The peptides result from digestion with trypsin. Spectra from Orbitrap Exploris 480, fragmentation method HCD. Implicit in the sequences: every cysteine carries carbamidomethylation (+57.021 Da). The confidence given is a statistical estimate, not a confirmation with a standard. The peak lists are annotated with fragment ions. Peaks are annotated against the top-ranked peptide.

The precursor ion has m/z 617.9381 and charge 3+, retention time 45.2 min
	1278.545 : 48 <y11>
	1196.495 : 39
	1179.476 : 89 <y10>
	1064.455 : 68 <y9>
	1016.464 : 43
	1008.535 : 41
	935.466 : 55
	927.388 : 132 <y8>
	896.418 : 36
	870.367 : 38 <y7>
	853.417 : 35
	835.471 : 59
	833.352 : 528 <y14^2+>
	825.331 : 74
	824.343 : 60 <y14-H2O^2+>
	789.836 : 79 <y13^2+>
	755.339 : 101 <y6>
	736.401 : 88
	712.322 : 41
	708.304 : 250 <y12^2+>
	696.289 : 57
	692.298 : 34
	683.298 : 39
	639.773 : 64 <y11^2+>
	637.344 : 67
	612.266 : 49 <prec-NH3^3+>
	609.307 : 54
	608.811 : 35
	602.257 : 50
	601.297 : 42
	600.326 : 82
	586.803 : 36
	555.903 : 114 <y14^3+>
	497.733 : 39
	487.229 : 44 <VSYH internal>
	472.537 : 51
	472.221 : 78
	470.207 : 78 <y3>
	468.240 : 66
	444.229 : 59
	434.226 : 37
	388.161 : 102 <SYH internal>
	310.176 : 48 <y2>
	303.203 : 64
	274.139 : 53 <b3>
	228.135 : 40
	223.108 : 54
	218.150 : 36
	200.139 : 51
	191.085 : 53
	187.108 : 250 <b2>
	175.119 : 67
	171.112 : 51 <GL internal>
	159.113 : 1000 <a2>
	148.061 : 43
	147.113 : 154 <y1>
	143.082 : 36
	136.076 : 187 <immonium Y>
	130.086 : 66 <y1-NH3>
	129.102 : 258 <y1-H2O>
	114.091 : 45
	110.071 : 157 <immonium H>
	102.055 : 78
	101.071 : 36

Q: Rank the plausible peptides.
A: SVSYHVDHGN(+0.98)GLDCYK, high, 99%